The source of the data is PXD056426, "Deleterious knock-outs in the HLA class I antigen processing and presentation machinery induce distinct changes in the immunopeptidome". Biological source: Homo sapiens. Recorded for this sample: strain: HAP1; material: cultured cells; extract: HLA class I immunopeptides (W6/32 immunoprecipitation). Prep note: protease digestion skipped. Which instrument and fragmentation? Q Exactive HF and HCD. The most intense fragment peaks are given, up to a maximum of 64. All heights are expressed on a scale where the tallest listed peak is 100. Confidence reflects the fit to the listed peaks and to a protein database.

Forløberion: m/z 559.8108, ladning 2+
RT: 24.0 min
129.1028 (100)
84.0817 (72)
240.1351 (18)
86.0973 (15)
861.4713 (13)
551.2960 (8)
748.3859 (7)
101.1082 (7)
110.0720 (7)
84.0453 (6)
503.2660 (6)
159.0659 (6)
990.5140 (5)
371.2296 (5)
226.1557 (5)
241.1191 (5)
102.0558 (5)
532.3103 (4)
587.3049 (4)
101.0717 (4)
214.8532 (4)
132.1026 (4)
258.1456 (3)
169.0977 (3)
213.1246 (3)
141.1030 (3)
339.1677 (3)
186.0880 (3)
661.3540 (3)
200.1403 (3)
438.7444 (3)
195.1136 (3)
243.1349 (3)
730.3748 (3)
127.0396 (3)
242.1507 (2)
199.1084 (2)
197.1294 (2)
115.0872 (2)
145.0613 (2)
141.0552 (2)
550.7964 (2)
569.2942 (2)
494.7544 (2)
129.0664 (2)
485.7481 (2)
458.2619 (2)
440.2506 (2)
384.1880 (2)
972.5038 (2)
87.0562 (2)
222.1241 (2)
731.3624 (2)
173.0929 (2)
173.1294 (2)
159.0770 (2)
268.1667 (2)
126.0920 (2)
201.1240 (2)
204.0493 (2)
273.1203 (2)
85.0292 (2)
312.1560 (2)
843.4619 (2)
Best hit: KELSEKSGQL [almost certain, 99%]
Modifications: none
Mass error: +8.2 ppm
Bonds covered: 6 of 9
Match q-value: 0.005
Protein: Kinesin-like protein KIF7 (KIF7, Q2M1P5)
Taxon: Homo sapiens
Observed mass: 1117.607 Da
Residues the ladder does not order: K6-Q9
Assigned peaks:
E-H2O immonium: 84.0453
K-NH3 immonium: 84.0817
L/I immonium: 86.0973
Q immonium: 101.0717
a1: 101.1082
E immonium: 102.0558
y1: 132.1026
b2-H2O: 240.1351
b2-NH3: 241.1191
y2-H2O: 242.1507
y2-NH3: 243.1349
b2: 258.1456
internal SGQ: 273.1203
b3: 371.2296
b4-H2O: 440.2506
b4: 458.2619
b9-NH3(2+): 485.7481
y5: 532.3103
p-NH3(2+): 551.2960
b5-H2O: 569.2942
b5: 587.3049
y6: 661.3540
y7-H2O: 730.3748
y7-NH3: 731.3624
y7: 748.3859
y8-H2O: 843.4619
y8: 861.4713
y9-H2O: 972.5038
y9: 990.5140